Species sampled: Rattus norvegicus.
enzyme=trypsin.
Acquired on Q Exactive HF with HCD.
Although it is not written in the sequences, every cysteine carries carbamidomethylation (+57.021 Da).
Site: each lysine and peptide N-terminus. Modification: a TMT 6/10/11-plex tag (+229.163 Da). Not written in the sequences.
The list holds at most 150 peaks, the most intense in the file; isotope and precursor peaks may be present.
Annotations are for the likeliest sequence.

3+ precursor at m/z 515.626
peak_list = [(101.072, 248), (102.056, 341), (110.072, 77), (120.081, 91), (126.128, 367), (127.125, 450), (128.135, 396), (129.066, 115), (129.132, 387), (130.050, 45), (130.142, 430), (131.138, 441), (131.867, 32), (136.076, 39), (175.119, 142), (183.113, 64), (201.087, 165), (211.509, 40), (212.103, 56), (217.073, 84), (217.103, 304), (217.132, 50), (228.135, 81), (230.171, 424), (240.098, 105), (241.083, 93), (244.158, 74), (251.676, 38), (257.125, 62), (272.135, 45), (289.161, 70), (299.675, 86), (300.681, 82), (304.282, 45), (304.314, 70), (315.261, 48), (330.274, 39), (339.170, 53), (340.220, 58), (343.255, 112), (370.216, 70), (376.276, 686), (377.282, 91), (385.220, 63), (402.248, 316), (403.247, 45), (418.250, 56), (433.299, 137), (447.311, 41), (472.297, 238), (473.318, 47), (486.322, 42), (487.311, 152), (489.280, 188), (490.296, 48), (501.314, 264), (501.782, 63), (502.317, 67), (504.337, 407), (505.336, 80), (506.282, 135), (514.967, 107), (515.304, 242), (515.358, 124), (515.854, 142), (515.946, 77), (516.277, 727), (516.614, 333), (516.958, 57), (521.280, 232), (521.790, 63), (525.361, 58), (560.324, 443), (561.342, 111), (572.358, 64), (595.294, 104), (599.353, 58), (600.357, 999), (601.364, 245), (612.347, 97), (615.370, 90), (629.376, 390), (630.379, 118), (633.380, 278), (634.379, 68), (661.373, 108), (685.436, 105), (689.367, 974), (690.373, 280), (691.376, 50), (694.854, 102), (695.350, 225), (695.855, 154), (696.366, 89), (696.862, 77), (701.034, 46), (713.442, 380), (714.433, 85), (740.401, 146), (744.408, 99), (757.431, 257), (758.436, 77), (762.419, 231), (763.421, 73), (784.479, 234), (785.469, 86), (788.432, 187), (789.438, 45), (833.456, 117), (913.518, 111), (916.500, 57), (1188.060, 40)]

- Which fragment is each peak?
  101.072 imm Q, 102.056 imm E, 126.128 tag reporter, 127.125 tag reporter, 128.135 tag reporter, 129.132 tag reporter, 130.142 tag reporter, 131.138 tag reporter, 175.119 y1, 230.171 whole tag, 272.135 y2-NH3, 289.161 y2, 385.220 y3-NH3, 402.248 y3, 403.247 y3 13C, 418.250 b2, 501.314 y4, 502.317 y4 13C, 560.324 b4, 612.347 y5-NH3, 629.376 y5, 630.379 y5 13C, 661.373 a5, 689.367 b5, 690.373 b5 13C, 691.376 b5 13C2, 740.401 y6-NH3, 757.431 y6, 758.436 y6 13C, 788.432 b6, 789.438 b6 13C, 916.500 b7

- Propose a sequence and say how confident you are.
  STAAEVQQVLNR (confidence 0.99)

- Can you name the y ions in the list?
  y1, y2, y3, y4, y5 and y6.

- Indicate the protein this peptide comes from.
  Epithelial splicing regulatory protein 2 (Esrp2, B2RYJ8), residues 425 to 436; the same sequence is also encoded elsewhere (other genes: 1).

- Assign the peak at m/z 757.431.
  m/z 757.431 is due to y6, that is, the last 6 residues (QQVLNR), charge 1+.

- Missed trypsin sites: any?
  No missed cleavages.